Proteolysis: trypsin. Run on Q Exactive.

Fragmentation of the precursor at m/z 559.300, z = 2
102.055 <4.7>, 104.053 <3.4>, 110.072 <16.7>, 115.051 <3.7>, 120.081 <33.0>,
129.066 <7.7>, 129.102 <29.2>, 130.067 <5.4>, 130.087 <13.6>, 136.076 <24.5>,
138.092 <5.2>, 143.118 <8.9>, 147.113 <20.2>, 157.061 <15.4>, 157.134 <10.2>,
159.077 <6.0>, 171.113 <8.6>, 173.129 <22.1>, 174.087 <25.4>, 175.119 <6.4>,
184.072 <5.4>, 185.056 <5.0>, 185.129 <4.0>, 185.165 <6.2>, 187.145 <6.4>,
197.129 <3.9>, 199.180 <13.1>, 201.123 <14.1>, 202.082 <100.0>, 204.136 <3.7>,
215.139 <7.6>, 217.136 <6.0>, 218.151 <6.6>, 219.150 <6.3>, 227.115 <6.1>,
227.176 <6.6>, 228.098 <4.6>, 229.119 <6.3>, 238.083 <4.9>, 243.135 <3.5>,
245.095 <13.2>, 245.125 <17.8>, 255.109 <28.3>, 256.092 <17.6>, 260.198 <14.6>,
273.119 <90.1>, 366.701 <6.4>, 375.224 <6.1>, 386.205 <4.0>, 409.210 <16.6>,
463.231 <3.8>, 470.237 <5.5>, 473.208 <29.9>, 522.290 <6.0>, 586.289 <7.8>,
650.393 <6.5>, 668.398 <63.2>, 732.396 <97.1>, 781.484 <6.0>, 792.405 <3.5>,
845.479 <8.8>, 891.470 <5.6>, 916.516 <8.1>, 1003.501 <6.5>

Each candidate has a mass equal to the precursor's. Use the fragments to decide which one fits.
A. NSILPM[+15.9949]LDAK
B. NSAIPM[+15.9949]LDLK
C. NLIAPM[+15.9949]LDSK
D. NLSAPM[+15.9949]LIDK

B
Matched fragment ions of the b and y series: 4 for A, 10 for B, 1 for C and 5 for D.

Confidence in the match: very high, 99%
Peak annotations:
- 104.053: M immonium
- 129.102: y1-18
- 130.087: y1-17
- 147.113: y1
- 157.134: int(AI-28)
- 159.077: int(SA)
- 174.087: a2
- 184.072: b2-18
- 185.056: b2-17
- 185.129: int(AI)
- 201.123: int(LD-28)
- 202.082: b2
- 229.119: int(LD)
- 245.095: int(PM[+15.9949])
- 245.125: a3
- 255.109: b3-18
- 256.092: b3-17
- 260.198: y2
- 273.119: b3
- 366.701: y6^2
- 375.224: y3
- 386.205: b4
- 473.208: int(PM[+15.9949]LD)
- 586.289: int(PM[+15.9949]LDL)
- 668.398: y6-64
- 732.396: y6
- 781.484: y7-64
- 845.479: y7
- 916.516: y8